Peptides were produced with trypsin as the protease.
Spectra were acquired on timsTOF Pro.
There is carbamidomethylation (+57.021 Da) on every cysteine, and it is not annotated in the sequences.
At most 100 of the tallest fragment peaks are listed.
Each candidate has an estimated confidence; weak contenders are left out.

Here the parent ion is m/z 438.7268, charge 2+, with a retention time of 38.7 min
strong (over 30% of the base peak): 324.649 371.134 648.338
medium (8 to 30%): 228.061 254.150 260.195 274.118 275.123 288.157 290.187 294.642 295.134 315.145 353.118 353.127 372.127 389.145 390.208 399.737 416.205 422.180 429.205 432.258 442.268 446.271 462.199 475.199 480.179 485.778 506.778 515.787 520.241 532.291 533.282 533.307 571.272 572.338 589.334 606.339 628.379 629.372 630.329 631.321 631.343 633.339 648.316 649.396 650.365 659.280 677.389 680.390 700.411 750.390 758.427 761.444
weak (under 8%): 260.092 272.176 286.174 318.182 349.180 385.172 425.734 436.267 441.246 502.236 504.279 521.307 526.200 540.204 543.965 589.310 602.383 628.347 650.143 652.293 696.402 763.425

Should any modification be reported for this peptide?
Negative.

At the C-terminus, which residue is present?
Lysine, i.e. K.

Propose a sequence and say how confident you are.
DLDSWLK
Match confidence: 0.95

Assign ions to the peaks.
y5 (648.338), internal DSW-18 (371.134), y4 (533.307), y2 (260.195), y5-18 (630.329), y3 (446.271), y5-17 (631.321), internal DSW (389.145)

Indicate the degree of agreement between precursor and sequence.
We calculate m/z 438.7267, so the error is +0.2 ppm.

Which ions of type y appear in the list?
y2, y3, y4 and y5.